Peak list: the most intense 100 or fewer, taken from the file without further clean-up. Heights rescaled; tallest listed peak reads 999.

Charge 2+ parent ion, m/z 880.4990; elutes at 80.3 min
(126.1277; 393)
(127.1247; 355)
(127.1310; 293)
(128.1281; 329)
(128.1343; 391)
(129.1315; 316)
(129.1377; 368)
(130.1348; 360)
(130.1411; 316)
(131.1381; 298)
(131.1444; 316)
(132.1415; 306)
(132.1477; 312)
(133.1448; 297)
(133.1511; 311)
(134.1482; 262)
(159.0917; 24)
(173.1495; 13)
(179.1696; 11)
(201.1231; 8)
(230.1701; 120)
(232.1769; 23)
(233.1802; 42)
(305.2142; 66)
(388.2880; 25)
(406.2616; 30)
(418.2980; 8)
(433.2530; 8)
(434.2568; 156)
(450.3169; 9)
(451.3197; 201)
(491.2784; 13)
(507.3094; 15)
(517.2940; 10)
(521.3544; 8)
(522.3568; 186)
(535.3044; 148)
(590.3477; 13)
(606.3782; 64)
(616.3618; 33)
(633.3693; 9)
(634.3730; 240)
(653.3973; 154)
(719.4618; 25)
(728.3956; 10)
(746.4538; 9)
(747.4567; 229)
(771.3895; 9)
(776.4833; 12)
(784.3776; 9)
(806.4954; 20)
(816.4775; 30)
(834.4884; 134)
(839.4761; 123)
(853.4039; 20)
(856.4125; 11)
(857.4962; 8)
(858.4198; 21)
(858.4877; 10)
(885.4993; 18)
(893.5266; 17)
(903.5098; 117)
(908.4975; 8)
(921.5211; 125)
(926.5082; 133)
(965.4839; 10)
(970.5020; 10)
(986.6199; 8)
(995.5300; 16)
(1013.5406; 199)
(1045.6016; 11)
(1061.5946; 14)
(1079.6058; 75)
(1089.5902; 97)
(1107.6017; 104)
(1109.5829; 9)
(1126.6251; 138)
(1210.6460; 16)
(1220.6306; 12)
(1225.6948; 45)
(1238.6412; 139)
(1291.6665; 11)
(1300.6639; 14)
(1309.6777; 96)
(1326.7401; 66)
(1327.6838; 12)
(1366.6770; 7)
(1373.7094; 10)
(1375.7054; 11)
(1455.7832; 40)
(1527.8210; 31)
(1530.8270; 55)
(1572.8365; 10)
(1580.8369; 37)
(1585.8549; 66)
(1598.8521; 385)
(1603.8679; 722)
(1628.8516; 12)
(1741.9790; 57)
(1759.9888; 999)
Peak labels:
| m/z | ion |
|---|---|
| 451.3197 | y1 +K(tmtpro) |
| 522.3568 | y2 +A |
| 653.3973 | y3 +M |
| 839.4761 | y4 +W |
| 926.5082 | y5 +S |
| 1013.5406 | y6 +S |
| 1126.6251 | y7 +L |
| 1225.6948 | y8 +V |
| 1326.7401 | y9 +T |
| 434.2568 | b1 +(tmtpro)-E |
| 535.3044 | b2 +T |
| 634.3730 | b3 +V |
| 747.4567 | b4 +L |
| 834.4884 | b5 +S |
| 921.5211 | b6 +S |
| 1107.6017 | b7 +W |
| 1238.6412 | b8 +M |
| 1309.6777 | b9 +A |
| 908.4975 | y5-18 |
| 995.5300 | y6-18 |
| 517.2940 | b2-18 |
| 616.3618 | b3-18 |
| 816.4775 | b5-18 |
| 903.5098 | b6-18 |
| 1089.5902 | b7-18 |
| 1220.6306 | b8-18 |
| 1291.6665 | b9-18 |
| 406.2616 | a1 |
| 507.3094 | a2 |
| 606.3782 | a3 |
| 719.4618 | a4 |
| 806.4954 | a5 |
| 893.5266 | a6 |
| 1079.6058 | a7 |
| 1210.6460 | a8 |
| 1759.9888 | prec |
| 201.1231 | internal TV |
| 159.0917 | imm W |
| 305.2142 | whole tag |
| 126.1277 | reporter |
| 127.1247 | reporter |
| 127.1310 | reporter |
| 128.1281 | reporter |
| 128.1343 | reporter |
| 129.1315 | reporter |
| 129.1377 | reporter |
| 130.1348 | reporter |
| 130.1411 | reporter |
| 131.1381 | reporter |
| 131.1444 | reporter |
| 132.1415 | reporter |
| 132.1477 | reporter |
| 133.1448 | reporter |
| 133.1511 | reporter |
| 134.1482 | reporter |
Best candidate: (tmtpro)-ETVLSSWMAK(tmtpro), confident, 99%
Theoretical neutral mass: 1758.9835 Da | Precursor error: -0.1 ppm | Bond coverage: 9 of 9 | Protein match: Calcium-dependent secretion activator 1 (Cadps, Q62717) | Measured neutral mass: 1758.983 Da | Order not shown by the fragments: none

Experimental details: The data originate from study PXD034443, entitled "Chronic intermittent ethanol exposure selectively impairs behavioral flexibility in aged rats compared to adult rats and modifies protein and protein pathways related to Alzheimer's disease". Sampled organism(s): Rattus norvegicus. Conditions of this sample: material: hippocampus; time: young adult (8 weeks old at start); tmt mix: ethanol gavage and water gavage rats; fraction: 14. Proteins were cut into peptides with trypsin. Recorded on Q Exactive HF.